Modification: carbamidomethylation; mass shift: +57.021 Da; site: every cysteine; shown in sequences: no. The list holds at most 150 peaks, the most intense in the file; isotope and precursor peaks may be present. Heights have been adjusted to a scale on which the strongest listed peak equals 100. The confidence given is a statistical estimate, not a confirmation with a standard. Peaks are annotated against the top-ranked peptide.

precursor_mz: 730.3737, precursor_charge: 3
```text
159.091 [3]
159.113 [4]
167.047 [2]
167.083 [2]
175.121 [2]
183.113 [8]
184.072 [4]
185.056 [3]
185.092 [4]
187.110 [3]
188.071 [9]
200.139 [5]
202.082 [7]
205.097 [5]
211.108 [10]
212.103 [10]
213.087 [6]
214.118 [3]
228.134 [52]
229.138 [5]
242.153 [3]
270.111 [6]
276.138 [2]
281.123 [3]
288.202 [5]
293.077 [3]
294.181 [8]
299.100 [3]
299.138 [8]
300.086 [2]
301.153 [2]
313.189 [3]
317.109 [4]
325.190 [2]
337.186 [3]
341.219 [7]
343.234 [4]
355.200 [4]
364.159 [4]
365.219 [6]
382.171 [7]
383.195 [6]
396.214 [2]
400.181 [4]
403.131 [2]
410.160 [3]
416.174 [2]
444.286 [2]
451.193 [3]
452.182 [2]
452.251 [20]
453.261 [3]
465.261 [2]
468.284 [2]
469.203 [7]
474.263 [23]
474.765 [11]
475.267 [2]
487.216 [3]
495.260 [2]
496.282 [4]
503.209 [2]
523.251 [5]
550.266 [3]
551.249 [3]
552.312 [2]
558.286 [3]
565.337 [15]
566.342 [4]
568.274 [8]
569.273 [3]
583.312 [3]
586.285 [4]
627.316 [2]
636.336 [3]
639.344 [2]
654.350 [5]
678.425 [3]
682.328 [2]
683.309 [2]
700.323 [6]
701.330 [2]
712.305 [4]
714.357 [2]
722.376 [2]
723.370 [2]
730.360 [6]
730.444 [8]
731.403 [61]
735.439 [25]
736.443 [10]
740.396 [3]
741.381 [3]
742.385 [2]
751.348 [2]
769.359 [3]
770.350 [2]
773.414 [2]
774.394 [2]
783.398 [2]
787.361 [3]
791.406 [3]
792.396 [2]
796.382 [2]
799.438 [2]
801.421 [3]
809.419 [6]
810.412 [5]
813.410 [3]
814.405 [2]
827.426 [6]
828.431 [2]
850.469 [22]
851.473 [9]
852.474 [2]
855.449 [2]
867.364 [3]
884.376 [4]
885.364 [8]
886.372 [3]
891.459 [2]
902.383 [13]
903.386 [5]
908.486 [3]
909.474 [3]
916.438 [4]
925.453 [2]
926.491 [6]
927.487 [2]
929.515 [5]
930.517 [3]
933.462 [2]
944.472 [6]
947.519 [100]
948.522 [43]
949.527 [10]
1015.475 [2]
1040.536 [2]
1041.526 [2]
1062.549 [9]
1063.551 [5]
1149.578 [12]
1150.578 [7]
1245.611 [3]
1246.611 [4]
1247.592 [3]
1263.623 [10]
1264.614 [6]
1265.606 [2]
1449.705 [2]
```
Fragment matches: 294.181 [y2]; 365.219 [y3]; 183.113 [y3²⁺]; 452.251 [y4]; 565.337 [y5]; 678.425 [y6]; 735.439 [y7]; 850.469 [y8]; 947.519 [y9]; 474.263 [y9²⁺]; 1062.549 [y10]; 1149.578 [y11]; 1263.623 [y12]; 228.134 [b2]; 341.219 [b3]; 552.312 [b5]; 639.344 [b6]; 740.396 [b7]; 827.426 [b8]; 926.491 [b9]; 1040.536 [b10]; 929.515 [y9-H2O]; 465.261 [y9-H2O²⁺]; 1245.611 [y12-H2O]; 916.438 [y18-NH3²⁺]; 211.108 [b2-NH3]; 723.370 [b7-NH3]; 809.419 [b8-H2O]; 908.486 [b9-H2O]; 909.474 [b9-NH3]; 200.139 [a2]; 159.113 [internal SV-CO]; 184.072 [internal NS-H2O]; 185.092 [internal DP-CO]; 187.110 [internal SV]; 202.082 [internal NS]; 212.103 [internal PN]; 213.087 [internal DP]; 214.118 [internal VN]; 281.123 [internal PNS-H2O]; 299.100 [internal NSD-H2O]; 299.138 [internal PNS]; 301.153 [internal SVN]; 317.109 [internal NSD]; 325.190 [internal NIP]; 383.195 [internal PDGL]; 400.181 [internal PNST]; 487.216 [internal PNSTS]; 583.312 [internal PDGLLS]; 586.285 [internal PNSTSV]; 229.138 [b2 13C]; 474.765 [y9²⁺ 13C]; 475.267 [y9²⁺ 13C2]; 566.342 [y5 13C]; 736.443 [y7 13C]; 828.431 [b8 13C]; 851.473 [y8 13C]; 852.474 [y8 13C2]; 927.487 [b9 13C]; 930.517 [y9-H2O 13C]; 948.522 [y9 13C]; 949.527 [y9 13C2]; 1063.551 [y10 13C]; 1150.578 [y11 13C]; 1246.611 [y12-H2O 13C]
Match: LNIPNSTSVNSDPDGLLSAFK 99%
Molecular formula: C95H153N25O34
Calculated mass: 2188.1012 Da
Backbone bonds with an ion: 17 of 20
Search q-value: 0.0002
Neutral mass: 2188.099 Da
Residues whose order the peaks leave open: L1-N2, P4-N5, F20-K21

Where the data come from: The analysed material came from Segatella baroniae B14. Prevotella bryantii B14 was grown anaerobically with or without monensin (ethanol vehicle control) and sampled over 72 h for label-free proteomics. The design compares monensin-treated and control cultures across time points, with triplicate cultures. Experimental condition: strain: B14; material: cells; medium: M2-B. Protein digestion was performed with trypsin. Instrument: Q Exactive HF (fragmentation by HCD).